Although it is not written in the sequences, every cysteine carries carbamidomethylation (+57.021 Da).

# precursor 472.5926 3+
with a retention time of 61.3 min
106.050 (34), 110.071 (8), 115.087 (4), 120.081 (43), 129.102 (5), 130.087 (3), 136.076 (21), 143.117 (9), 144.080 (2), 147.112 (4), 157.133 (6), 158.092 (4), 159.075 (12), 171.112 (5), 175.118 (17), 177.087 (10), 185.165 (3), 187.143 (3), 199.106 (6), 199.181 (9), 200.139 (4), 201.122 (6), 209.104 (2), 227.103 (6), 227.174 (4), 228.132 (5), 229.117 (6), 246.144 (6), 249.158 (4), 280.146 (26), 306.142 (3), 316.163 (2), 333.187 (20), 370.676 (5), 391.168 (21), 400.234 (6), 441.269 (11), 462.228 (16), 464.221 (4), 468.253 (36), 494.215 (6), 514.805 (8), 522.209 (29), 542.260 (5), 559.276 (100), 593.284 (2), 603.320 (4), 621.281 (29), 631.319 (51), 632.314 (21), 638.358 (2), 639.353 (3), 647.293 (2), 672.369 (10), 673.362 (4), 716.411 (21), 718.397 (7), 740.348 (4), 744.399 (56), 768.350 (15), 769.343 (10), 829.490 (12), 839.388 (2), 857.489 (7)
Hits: {"RVPDYLLPESAR": "99%"}
Elemental formula: C63H102N18O19; Theoretical neutral mass: 1414.7569 Da; Bonds covered: 7 of 11; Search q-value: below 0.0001; Species: Saccharomyces cerevisiae; Measured neutral mass: 1414.756 Da; Residues whose order the peaks leave open: R1-D4, S10-A11
Fragment matches:
b2-NH3^2 120.08
immonium Y 136.08
y1-NH3 158.09
int SA 159.08
y1 175.12
int PE-CO 199.11
int LL-CO 199.18
int PE 227.10
int LL 227.17
y5^2 280.15
b5^2 316.16
y3 333.19
y4 462.23
b4 468.25
y5-NH3 542.26
y5 559.28
a5 603.32
b5 631.32
y6 672.37
a6 716.41
b6 744.40
a7 829.49
b7 857.49

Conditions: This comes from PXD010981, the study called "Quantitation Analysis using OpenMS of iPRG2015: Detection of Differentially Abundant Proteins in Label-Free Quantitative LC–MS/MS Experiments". The sample material stems from Saccharomyces cerevisiae. Conditions of this sample: strain: S288c (ATCC 204508); material: tryptic digest of whole cells with spiked-in protein digests; spike-in mixture: sample 1. The proteins were cleaved with trypsin. Mass spectrometer Q Exactive, fragmentation HCD.